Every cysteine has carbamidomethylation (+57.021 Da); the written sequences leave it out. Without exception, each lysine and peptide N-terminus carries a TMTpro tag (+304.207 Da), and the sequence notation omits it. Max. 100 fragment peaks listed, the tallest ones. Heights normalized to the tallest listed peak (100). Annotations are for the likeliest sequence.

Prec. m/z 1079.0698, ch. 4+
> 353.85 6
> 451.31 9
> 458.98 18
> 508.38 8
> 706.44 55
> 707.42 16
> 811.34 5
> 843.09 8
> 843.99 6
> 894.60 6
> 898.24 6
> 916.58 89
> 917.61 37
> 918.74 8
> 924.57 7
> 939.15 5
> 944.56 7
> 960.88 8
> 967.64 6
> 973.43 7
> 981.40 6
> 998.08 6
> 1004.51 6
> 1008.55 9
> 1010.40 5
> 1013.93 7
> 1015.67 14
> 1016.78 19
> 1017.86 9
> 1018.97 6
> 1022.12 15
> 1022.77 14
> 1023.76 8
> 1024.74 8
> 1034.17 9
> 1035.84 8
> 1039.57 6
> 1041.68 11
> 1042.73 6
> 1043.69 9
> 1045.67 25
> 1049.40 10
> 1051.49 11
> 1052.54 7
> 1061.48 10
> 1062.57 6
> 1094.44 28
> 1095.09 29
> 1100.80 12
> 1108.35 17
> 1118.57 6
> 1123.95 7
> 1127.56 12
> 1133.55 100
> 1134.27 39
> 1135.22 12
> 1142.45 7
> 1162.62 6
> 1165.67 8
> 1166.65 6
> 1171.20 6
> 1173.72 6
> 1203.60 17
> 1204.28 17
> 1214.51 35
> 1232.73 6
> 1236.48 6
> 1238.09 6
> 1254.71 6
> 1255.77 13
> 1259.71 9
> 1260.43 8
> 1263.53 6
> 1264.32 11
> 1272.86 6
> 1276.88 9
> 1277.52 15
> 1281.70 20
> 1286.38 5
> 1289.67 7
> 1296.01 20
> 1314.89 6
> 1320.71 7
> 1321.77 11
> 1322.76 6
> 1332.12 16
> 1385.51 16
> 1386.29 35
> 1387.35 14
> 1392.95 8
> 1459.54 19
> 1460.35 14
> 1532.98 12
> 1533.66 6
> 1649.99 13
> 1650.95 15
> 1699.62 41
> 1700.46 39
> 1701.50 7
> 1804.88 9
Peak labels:
916.58 y6
706.44 y4
1699.62 b27++
917.61 y6 13C
1214.51 b19++
1281.70 y20-H2O++
1459.54 b23++
458.98 y6++
1108.35 b17-H2O++
707.42 y4 13C
1385.51 b22++
1015.67 y7
1649.99 b26++
1255.77 b9
1532.98 b24++
451.31 y1
1804.88 b29++
508.38 y7++
1162.62 y8
1232.73 y9-NH3
353.85 y4++
894.60 y13++
Candidate sequences:
* AQQVQAPVELYSDWLTVGHVDEFM[Oxidation]SFVPIPGTK, 90%
PTMs: oxidation on M24
Chemical formula: C186[13C]14H304N42[15N]4O57S
Calculated monoisotopic mass: 4312.2375 Da
Mass error: +2.9 ppm
Intensity explained: 34%
Bond coverage: 11 of 32
Measured neutral mass: 4312.250 Da

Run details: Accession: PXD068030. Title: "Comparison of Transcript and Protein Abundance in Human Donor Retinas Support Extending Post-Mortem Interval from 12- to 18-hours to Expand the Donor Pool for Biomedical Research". Species of origin: Homo sapiens. Sample details: material: retina (macular punch inferior to fovea); mixed in multiplex: post-mortem interval 12 h and 18 h, 7 donors; fraction: high pH fraction 30% acetonitrile. The digesting enzyme was trypsin. The mass spectrometer used was Orbitrap Eclipse, with CID as the fragmentation method. Low-resolution MS/MS; allow 0.5 m/z on fragment masses.